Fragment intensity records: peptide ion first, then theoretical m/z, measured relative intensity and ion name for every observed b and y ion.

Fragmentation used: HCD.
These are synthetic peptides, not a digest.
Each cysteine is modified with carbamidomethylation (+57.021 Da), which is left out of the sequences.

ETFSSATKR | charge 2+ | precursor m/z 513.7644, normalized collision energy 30
649.3628=100.0 <y6>
796.4312=81.7 <y7>
398.7192=60.7 <y7++>
562.3307=58.6 <y5>
325.1850=29.7 <y6++>
231.0975=26.5 <b2>
449.2431=23.7 <y8++>
175.1190=22.5 <y1>
475.2987=19.8 <y4>
404.2616=16.7 <y3>
303.2139=6.5 <y2>
281.6690=4.9 <y5++>

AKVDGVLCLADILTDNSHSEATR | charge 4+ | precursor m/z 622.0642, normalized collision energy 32
615.7891=100.0 <y11++>
559.2471=97.9 <y10++>
729.8446=48.7 <y13++>
843.4393=46.0 <b8>
672.3311=38.5 <y12++>
672.3336=38.5 <y18+++>
765.3632=35.9 <y14++>
683.4086=33.7 <b7>
570.3246=30.9 <b6>
1117.4868=28.4 <y10>
175.1190=26.2 <y1>
563.2784=26.0 <y5>
1142.5874=22.1 <b11>
508.7232=21.0 <y9++>
700.3373=19.0 <y6>
1016.4391=18.7 <y9>
787.3693=18.1 <y7>
956.5234=17.7 <b9>
451.2097=16.0 <y8++>
200.1394=12.2 <b2>
1230.5709=11.7 <y11>
821.9052=10.9 <y15++>
394.1883=10.2 <y7++>
422.2233=8.5 <b8++>
476.2463=7.6 <y4>

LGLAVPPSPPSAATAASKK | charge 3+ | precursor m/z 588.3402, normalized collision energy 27
655.3591=100.0 <y14++>
355.2340=8.7 <b4>
454.3024=8.0 <b5>
704.8934=6.3 <y15++>
284.1969=5.0 <b3>
514.7904=4.7 <y11++>
606.8328=2.9 <y13++>
147.1128=1.8 <y1>
171.1128=1.8 <b2>
740.4119=1.3 <y16++>
1028.5735=1.1 <y11>
1212.6583=1.0 <y13>
931.5208=0.8 <y10>
676.3988=0.8 <y7>
558.3064=0.8 <y12++>
466.2640=0.7 <y10++>
1115.6055=0.5 <y12>
735.4399=0.5 <b8>
551.3552=0.5 <b6>
275.2078=0.4 <y2>

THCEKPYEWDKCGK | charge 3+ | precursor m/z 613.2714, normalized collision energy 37
239.1139=100.0 <b2>
364.1649=47.2 <y3>
1182.5248=38.4 <y9>
793.3661=36.3 <y6>
492.2599=33.5 <y4>
607.2868=32.6 <y5>
399.1445=25.5 <b3>
922.4088=19.6 <y7>
204.1343=19.6 <y2>
800.3502=16.7 <y12++>
528.1871=16.5 <b4>
147.1128=15.3 <y1>
1085.4720=13.0 <y8>
655.8135=11.3 <y10++>
591.7661=8.9 <y9++>
377.1711=6.2 <b6++>
1045.4408=5.0 <b8>
543.2397=4.7 <y8++>

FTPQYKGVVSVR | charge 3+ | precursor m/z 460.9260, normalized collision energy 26
566.8273=100.0 <y10++>
249.1234=14.4 <b2>
907.5359=13.4 <y8>
616.3777=11.6 <y6>
617.3511=8.8 <y11++>
460.2878=7.5 <y4>
518.3009=6.7 <y9++>
744.4727=5.5 <y7>
175.1190=3.2 <y1>
454.2716=1.6 <y8++>
361.2194=1.3 <y3>